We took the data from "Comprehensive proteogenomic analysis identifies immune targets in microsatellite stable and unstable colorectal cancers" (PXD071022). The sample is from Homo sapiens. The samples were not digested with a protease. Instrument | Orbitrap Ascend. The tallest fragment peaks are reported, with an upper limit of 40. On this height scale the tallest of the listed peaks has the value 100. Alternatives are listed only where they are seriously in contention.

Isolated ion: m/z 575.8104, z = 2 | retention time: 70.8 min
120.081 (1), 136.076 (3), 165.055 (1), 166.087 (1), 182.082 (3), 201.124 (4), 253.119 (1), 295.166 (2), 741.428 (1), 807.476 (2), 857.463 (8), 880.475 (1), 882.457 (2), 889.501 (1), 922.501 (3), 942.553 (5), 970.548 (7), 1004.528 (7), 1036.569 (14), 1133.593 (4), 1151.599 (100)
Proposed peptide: DIDIRKDLY, probable, 90%
PTMs: none
Monoisotopic mass: 1149.6030 Da
Explained intensity: 10%
Bonds covered: 5 of 8
Precursor neutral mass: 1149.606 Da
Annotated peaks: 136.076 immonium Y, 182.082 y1, 201.124 a2, 295.166 y2, 741.428 b6, 807.476 y6, 922.501 y7